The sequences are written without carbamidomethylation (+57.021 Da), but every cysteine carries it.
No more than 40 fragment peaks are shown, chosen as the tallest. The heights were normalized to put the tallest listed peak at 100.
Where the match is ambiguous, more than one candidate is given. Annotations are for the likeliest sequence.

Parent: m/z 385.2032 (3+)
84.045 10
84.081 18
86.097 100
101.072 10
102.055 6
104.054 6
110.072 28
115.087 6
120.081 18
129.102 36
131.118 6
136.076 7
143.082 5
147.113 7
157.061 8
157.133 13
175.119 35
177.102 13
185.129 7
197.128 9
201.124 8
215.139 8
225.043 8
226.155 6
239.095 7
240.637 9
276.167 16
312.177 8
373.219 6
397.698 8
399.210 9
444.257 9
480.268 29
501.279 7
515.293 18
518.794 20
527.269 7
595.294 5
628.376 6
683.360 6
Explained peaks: 175.12 -> y1+ +R; 312.18 -> y2+ +H; 399.21 -> y3+ +S; 527.27 -> y4+ +Q; 683.36 -> y6+ +GV; 397.70 -> y7-H2O++; 102.06 -> a1+; 215.14 -> a2+; 84.05 -> immonium E-H2O; 86.10 -> immonium L/I; 101.07 -> immonium Q; 110.07 -> immonium H
Ranking:
* ELVEGVQSHR (0.99)
Chemical formula: C48H80N16O17; Error: -0.8 ppm; Share of listed intensity explained: 43%; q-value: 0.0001; Source protein: Transcription antitermination protein NusB (nusB, Q1D350); Location: 52-61; Measured neutral mass: 1152.588 Da

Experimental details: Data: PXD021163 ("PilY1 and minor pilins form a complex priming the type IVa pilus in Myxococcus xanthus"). The sample comes from Myxococcus xanthus DK 1622. Recorded for this sample: strain: DK1622 derivative. Proteins were subjected to digestion with trypsin. MS/MS acquired on Q Exactive.